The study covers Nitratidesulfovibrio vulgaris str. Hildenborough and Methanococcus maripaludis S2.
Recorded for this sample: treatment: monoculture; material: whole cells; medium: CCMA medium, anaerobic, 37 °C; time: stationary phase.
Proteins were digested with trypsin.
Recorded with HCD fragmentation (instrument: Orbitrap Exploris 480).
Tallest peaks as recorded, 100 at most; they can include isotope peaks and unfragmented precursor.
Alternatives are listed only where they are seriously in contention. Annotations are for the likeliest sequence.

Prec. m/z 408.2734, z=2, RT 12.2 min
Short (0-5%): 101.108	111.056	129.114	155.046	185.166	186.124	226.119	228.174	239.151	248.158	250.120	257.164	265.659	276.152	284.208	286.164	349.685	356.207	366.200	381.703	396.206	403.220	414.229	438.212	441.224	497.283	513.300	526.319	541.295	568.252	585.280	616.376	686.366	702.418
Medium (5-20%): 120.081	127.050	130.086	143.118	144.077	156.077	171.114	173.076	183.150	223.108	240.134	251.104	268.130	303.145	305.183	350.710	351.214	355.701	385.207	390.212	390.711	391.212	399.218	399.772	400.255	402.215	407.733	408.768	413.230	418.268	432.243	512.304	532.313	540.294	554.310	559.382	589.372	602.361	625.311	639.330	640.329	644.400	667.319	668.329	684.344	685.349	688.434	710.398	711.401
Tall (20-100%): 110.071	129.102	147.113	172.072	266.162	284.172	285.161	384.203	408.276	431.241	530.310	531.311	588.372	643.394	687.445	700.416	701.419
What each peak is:
mz,ion
147.113,y_1 +K
248.158,y_2 +T
305.183,y_3 +G
418.268,y_4 +L
588.372,y_6 +GL
687.445,y_7 +V
228.174,b_2 +KV
129.102,y_1-H2O
130.086,y_1-NH3
400.255,y_4-H2O
101.108,a_1
408.276,parent²⁺
589.372,y_6 isotope
Call: KVGLLGTK
Match confidence: 0.90
Modified residues: none
Formula: C37H70N10O10
Monoisotopic mass: 814.5276 Da
Error: +5.6 ppm
Bonds covered: 6 of 7
Protein: Asp/Glu racemase:Aspartate racemase (MMP0739, Q6LZ90)
Protein positions: 119-126
Taxon: Methanococcus maripaludis
Observed mass: 814.532 Da
Residues the ladder does not order: G3-L4
Another precursor seems to contribute: NGIVFHK/2 at m/z 407.73, with b_2 172.072, y_2 284.172, y_3 431.241, y_4 530.310, y_5 643.394, y_6 700.416